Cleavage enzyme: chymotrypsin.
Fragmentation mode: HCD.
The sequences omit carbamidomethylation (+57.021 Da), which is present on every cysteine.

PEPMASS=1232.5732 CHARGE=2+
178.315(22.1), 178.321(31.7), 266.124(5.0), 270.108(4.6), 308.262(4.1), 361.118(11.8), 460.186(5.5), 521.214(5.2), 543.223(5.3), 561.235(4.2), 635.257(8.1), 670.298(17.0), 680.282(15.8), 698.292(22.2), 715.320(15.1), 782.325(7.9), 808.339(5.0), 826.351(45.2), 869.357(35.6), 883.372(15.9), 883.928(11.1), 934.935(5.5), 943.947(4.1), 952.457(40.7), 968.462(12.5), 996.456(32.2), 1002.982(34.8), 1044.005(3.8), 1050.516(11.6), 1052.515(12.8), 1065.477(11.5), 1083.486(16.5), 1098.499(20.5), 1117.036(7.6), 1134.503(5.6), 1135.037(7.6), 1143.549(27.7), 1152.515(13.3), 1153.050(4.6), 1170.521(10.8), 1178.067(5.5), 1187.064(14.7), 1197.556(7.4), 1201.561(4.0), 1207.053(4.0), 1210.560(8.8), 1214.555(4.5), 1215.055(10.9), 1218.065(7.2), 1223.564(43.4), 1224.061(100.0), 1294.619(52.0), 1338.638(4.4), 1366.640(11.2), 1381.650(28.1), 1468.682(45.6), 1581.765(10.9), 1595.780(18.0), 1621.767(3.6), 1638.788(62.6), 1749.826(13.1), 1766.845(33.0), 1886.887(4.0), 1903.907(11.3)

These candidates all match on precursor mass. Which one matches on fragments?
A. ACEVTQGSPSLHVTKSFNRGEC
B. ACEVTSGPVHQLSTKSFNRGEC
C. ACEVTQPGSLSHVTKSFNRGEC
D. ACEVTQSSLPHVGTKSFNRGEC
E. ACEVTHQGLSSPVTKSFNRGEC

Answer: E
The b and y ion matches total 18 for A, 17 for B, 19 for C, 18 for D and 30 for E.

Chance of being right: 0.99
Peak identities: 521.21: y4, 635.26: y5, 782.33: y6, 869.36: y7, 1098.50: y9, 1294.62: y11, 1381.65: y12, 1468.68: y13, 1581.77: y14, 1638.79: y15, 1766.85: y16, 883.93: y16++, 1903.91: y17, 952.46: y17++, 1002.98: y18++, 1052.52: y19++, 1117.04: y20++, 361.12: b3, 460.19: b4, 561.24: b5, 698.29: b6, 826.35: b7, 883.37: b8, 996.46: b9, 1083.49: b10, 1170.52: b11, 1366.64: b13, 1595.78: b15, 1050.52: b19++, 1143.55: b21++, 1621.77: y15-NH3, 1749.83: y16-NH3, 1886.89: y17-NH3, 943.95: y17-NH3++, 1044.01: y19-NH3++, 543.22: b5-H2O, 680.28: b6-H2O, 808.34: b7-H2O, 1065.48: b10-H2O, 1152.52: b11-H2O, 1135.04: b21-NH3++, 670.30: a6, 968.46: a9, 1338.64: a13, 1223.56: parent-H2O++, 1224.06: parent-NH3++, 266.12: int HQ